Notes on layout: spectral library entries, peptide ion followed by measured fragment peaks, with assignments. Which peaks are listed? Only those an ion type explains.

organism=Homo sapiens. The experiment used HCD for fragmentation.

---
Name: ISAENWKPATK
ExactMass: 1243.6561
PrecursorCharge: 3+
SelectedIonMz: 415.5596
mz_values: [129.1022, 130.0862, 131.0815, 147.1129, 159.0765, 159.0916, 173.0923, 173.1288, 201.0873, 230.1500, 244.0927, 244.1658, 248.1604, 270.1447, 273.1349, 288.1193, 301.1297, 315.1818, 319.1975, 398.2396, 422.7372, 478.2541, 487.2585, 522.7773, 544.3453, 730.4251, 844.4660, 973.5075]
intensity_values: [100, 49, 85, 63, 77, 27, 26, 39, 23, 17, 26, 16, 44, 24, 28, 23, 65, 17, 19, 36, 20, 26, 22, 22, 56, 43, 36, 23]
assignment: ["y1-H2O", "y1-NH3", "internal SA-CO", "y1", "internal SA", "imm(W)", "internal AT", "a2", "internal AE", "y2-H2O", "internal EN", "a3", "y2", "internal PAT", "internal NW-CO", "internal SAE", "internal NW", "internal WK", "y3", "y4-H2O", "y7 2+", "y8-H2O 2+", "y8 2+", "y9 2+", "y5", "y6", "y7", "y8"]
How sure: firm, 99%